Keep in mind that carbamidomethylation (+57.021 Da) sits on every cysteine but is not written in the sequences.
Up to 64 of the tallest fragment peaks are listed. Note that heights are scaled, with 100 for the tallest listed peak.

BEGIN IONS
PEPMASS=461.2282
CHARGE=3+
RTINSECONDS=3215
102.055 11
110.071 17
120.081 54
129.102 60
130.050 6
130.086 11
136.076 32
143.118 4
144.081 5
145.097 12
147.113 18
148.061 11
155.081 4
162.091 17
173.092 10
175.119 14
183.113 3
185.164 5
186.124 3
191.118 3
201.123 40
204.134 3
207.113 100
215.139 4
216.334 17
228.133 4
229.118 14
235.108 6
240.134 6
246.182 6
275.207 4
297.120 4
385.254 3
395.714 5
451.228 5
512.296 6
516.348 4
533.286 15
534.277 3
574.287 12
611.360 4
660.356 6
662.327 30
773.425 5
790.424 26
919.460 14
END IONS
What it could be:
  SFDLEKENLMR [probable]
Formula: C59H96N16O20S
Error: -5.8 ppm
Share of listed intensity explained: 54%
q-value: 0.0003
Fragment assignments: imm(E) at 102.055, imm(F) at 120.081, y1 at 175.119, internal-DL-CO at 201.123, a2 at 207.113, internal-NL at 228.133, internal-DL at 229.118, b2 at 235.108, y6++ at 395.714, y7-H2O++ at 451.228, y4 at 533.286, y9++ at 574.287, y5 at 662.327, y6 at 790.424, y7 at 919.460

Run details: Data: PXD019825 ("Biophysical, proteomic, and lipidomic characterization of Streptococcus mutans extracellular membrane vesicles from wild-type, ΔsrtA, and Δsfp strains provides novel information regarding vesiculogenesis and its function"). The specimen is from Streptococcus mutans serotype C. Proteins were subjected to digestion with trypsin. The mass spectrometer used for acquisition was Q Exactive HF.